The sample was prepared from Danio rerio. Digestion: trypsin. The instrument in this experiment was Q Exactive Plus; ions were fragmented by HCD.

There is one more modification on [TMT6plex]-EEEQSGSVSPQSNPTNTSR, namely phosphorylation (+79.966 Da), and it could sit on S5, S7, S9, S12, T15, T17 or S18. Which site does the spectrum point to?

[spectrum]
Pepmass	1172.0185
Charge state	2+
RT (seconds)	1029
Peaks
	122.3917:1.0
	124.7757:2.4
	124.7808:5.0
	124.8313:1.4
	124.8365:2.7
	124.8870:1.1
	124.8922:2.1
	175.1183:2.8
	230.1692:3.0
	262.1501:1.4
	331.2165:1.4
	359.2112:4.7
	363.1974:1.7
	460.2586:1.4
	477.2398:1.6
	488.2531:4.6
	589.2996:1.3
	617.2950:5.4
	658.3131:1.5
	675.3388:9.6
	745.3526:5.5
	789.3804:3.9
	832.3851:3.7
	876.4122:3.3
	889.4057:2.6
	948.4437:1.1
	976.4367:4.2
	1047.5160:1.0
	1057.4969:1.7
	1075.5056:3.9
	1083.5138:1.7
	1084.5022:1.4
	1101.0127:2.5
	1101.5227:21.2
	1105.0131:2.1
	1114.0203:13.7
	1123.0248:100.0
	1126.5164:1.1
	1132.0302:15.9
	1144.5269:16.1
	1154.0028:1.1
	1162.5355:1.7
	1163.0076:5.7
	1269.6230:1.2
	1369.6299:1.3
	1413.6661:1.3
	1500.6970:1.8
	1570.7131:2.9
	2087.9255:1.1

Compatible with b7 at 976.4367 and b8 at 1075.5056: S9. Not compatible: S7. Evidence: y8 at 876.4122 and y10 at 1101.5227. Fits S9. Does not fit S12. Putting the modification on S9 matches b5 at 832.3851, b7 at 976.4367 and b8 at 1075.5056; putting it on S5 does not. The modification is on S9: [TMT6plex]-EEEQSGSVS[Phospho]PQSNPTNTSR.

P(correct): 99%
Peak labels:
- 175.1183: y1
- 230.1692: intact tag
- 262.1501: y2
- 331.2165: a1
- 359.2112: b1
- 363.1974: y3
- 460.2586: a2
- 477.2398: y4
- 488.2531: b2
- 589.2996: a3
- 617.2950: b3
- 658.3131: y6-NH3
- 675.3388: y6
- 745.3526: b4
- 789.3804: y7
- 832.3851: b5
- 876.4122: y8
- 889.4057: b6
- 948.4437: a7
- 976.4367: b7
- 1047.5160: a8
- 1057.4969: b8-H2O
- 1075.5056: b8
- 1083.5138: y10-H2O
- 1084.5022: y10-NH3
- 1101.5227: y10
- 1123.0248: precursor-H3PO4++
- 1144.5269: b9-H3PO4
- 1163.0076: precursor-H2O++
- 1269.6230: y12-H3PO4
- 1369.6299: b11-H3PO4
- 1413.6661: y14-H3PO4
- 1500.6970: y15-H3PO4
- 1570.7131: b13-H3PO4